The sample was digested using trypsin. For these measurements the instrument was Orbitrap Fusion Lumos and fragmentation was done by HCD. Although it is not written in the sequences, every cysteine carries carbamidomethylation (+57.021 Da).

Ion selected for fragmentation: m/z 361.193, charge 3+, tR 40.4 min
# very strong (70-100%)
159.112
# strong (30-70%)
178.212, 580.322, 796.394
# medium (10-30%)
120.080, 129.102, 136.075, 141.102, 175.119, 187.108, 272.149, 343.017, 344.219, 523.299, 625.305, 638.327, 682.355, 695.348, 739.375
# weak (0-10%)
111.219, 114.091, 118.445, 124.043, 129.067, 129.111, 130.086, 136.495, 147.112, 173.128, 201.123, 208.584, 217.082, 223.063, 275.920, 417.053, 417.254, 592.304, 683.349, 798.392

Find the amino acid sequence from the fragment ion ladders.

A neutral mass of 1080.557 Da follows from the precursor at m/z 361.193 with charge 3+.

y series, C-terminal end first, starting from the mass of water plus a proton (19.018):
y1 175.119: +156.101 = R
y 417.254: +242.135 = possibly E + L/I, or K + N
y 580.322: +163.068 = Y
y 695.348: +115.026 = D
y 796.394: +101.046 = T
From: last y ion; to: whole peptide (MH+); difference: 285.17 = a gap, not read here

Result: [gap 285.17]TDY[gap 242.135]R, incomplete where a mass is shown.

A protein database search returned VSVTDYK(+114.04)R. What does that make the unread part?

285.17 = VSV (calculated 285.169)
242.135 = K(+114.04) (calculated 242.138)
Its calculated mass is 1080.556 Da, and the precursor gives 1080.557.

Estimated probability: 0.99
Interpreted peaks:
175.119,y1
417.254,y2
580.322,y3
695.348,y4
796.394,y5
187.108,b2
159.112,a2
173.128,VT-CO internal
201.123,VT internal
217.082,TD internal
136.075,Imm-Y